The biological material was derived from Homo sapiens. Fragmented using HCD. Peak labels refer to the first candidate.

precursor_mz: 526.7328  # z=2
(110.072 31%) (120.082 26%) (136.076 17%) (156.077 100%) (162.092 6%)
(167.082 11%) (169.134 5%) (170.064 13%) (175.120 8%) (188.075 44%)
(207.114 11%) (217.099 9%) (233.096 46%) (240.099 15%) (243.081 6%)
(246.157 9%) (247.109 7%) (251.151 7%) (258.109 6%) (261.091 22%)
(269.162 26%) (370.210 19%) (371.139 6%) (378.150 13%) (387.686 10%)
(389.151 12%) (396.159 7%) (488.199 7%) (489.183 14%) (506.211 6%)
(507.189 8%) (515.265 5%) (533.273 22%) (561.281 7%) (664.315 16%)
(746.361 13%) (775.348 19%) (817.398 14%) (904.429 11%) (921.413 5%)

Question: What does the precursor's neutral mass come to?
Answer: 1051.451 Da, from (m/z − 1.00728) × 2.

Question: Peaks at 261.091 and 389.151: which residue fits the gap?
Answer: The gap comes to 128.060. The residue that fits is glutamine (Q), residue mass 128.059.

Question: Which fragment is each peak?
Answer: 156.077: y1, 233.096: a2, 110.072: imm(H), 269.162: y2, 533.273: y4, 261.091: b2, 775.348: y6-NH3, 370.210: y3, 136.076: imm(Y), 664.315: y5, 240.099: EQ-H2O internal, 378.150: MYT-H2O internal, 389.151: b3, 387.686: y6-H2O^2+, 251.151: y2-H2O, 396.159: MYT internal, 243.081: b2-H2O, 371.139: b3-H2O, 258.109: EQ internal, 921.413: y7, 515.265: y4-H2O

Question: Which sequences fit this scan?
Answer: MEQMYTLH
Probability correct: 99%

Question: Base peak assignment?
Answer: Ion: y1. m/z: 156.077. Corresponds to the last residue (H), charge 1+.